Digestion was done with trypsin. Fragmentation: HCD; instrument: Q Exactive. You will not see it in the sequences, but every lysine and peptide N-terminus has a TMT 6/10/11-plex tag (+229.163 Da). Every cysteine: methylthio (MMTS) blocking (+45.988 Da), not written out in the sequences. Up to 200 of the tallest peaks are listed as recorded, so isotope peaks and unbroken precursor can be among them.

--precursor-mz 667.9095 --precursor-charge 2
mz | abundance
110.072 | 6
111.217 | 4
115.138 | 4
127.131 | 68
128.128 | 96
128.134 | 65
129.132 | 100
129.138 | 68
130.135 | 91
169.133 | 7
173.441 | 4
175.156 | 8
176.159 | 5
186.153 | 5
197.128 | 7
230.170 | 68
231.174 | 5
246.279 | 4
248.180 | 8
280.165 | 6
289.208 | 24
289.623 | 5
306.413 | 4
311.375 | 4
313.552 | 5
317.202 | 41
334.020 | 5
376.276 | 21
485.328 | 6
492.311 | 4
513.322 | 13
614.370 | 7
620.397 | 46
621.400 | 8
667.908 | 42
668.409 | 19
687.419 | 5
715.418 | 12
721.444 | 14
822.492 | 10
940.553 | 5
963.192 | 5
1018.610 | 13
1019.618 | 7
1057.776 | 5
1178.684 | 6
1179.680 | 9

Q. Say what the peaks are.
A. 376.276 (y(1) +K); 620.397 (y(3) +PF); 721.444 (y(4) +T); 822.492 (y(5) +T); 1018.610 (y(7) +PV); 317.202 (b(1) +S); 513.322 (b(3) +PV); 614.370 (b(4) +T); 715.418 (b(5) +T); 289.208 (a(1)); 485.328 (a(3)); 687.419 (a(5)); 667.908 (prec(2+)); 169.133 (internal PV-28); 197.128 (internal PV); 230.170 (intact tag); 127.131 (tag reporter); 128.128 (tag reporter); 128.134 (tag reporter); 129.132 (tag reporter); 129.138 (tag reporter); 130.135 (tag reporter); 231.174 (intact tag M+1); 621.400 (y(3) M+1); 668.409 (prec(2+) M+1); 1019.618 (y(7) M+1)

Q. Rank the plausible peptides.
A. SPVTTPFK (95%)